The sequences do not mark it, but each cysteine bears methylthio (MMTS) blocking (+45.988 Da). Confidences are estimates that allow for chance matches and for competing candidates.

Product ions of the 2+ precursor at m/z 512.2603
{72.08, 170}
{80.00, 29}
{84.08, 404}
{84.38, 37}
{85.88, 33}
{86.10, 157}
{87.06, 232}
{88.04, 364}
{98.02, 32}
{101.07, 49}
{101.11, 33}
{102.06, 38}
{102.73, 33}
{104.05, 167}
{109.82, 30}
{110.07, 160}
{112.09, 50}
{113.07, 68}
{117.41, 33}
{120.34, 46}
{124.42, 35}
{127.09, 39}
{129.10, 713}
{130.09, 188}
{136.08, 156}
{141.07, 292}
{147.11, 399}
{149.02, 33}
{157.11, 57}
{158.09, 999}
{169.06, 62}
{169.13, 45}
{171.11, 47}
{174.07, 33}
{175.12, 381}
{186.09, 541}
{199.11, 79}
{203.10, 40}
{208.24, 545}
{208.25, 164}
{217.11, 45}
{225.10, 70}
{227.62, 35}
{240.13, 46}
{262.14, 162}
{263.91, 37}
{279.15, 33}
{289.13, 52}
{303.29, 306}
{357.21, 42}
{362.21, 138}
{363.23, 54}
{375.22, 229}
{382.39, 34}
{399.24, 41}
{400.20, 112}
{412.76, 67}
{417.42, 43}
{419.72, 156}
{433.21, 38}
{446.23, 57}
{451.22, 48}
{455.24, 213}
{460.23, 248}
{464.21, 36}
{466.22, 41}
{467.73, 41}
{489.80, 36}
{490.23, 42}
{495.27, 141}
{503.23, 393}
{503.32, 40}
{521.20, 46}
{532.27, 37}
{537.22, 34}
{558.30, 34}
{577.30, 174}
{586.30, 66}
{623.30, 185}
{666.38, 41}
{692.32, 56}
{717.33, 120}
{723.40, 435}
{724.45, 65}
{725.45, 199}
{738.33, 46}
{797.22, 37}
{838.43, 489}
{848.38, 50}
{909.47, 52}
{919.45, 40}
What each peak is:
147.11	y1
262.14	y2
375.22	y3
503.32	y4
666.38	y5
723.40	y6
362.21	y6(2+)
838.43	y7
419.72	y7(2+)
909.47	y8
455.24	y8(2+)
186.09	b2
521.20	b5
129.10	y1-H2O
130.09	y1-NH3
357.21	y3-H2O
446.23	y8-H2O(2+)
169.06	b2-NH3
87.06	a1
158.09	a2
464.21	int DGYK
84.08	immonium K-NH3
86.10	immonium L/I
88.04	immonium D
101.11	immonium K
136.08	immonium Y
Peptide: NADGYKLDK
Confidence in the match: confident, 99%
Also possible: nothing close
Chemical formula: C44H70N12O16
Theoretical neutral mass: 1022.5033 Da
Explained intensity: 52%
Protein match: Eukaryotic translation initiation factor 3 subunit B (Eif3b, Q8JZQ9)
Observed mass: 1022.506 Da
Residues the ladder does not order: none
Apparently also in the isolation window: RQDSVMMR, charge 2, m/z 511.75; its peaks: y1 175.12, b3 400.20, b5 586.30, y5 623.30, b6 717.33, y6 738.33, b7 848.38

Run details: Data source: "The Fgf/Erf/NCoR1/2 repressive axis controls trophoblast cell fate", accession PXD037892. The sample comes from Mus musculus. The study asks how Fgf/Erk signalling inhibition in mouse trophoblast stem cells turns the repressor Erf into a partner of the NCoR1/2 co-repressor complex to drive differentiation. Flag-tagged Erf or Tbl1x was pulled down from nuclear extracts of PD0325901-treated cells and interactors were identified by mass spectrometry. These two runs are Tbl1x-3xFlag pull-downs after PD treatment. Experimental condition: strain: TSGFP trophoblast stem cell line; material: trophoblast stem cells; genotype: Tbl1x-3xFlag overexpression; treatment: PD0325901; dose: 3 µM; extract: anti-FLAG co-immunoprecipitation of nuclear extract, on-bead digest; method: Q Exactive HF. The protease used was trypsin. Fragmentation: HCD.